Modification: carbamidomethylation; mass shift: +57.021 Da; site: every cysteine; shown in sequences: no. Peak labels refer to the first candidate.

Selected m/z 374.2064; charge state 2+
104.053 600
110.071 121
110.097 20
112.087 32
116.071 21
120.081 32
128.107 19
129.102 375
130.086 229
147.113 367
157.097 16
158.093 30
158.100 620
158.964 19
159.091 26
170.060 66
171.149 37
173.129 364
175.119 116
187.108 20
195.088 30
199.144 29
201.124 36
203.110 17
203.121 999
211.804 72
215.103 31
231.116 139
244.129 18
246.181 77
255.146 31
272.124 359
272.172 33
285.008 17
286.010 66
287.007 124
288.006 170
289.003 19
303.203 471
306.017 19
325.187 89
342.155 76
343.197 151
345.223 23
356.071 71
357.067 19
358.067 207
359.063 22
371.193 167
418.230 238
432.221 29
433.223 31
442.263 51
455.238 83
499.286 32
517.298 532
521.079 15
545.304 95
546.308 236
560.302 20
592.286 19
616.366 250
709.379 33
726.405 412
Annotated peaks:
m/z 147.113: y1
m/z 246.181: y2
m/z 303.203: y3
m/z 418.230: y4
m/z 517.298: y5
m/z 616.366: y6
m/z 231.116: b2
m/z 129.102: y1-H2O
m/z 130.086: y1-NH3
m/z 499.286: y5-H2O
m/z 203.121: a2
m/z 157.097: int. GV
m/z 171.149: int. VV-CO
m/z 187.108: int. VD-CO
m/z 199.144: int. VV
m/z 215.103: int. VD
m/z 272.124: int. VDG
m/z 371.193: int. VVDG
m/z 104.053: immonium M
Top candidate: MVVDGVK
Certainty: 0.99
Formula: C32H58N8O10S
Theoretical neutral mass: 746.3997 Da
Share of listed intensity explained: 57%
Backbone bonds with an ion: 6 of 6
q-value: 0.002
Protein: Creatine kinase B-type (CKB, P12277)
Residues: 352-358
Specificity: one end was not made by the enzyme
Order not fixed by the main ion series: none

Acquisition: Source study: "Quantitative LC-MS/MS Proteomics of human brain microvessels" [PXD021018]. Derived from Homo sapiens. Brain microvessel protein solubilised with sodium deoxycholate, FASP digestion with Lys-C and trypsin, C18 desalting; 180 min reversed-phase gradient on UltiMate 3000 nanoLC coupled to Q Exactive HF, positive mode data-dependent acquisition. Recorded for this sample: material: brain microvessels; extract: tryptic peptides (FASP). Digested with trypsin. Which instrument and fragmentation? Q Exactive HF and HCD.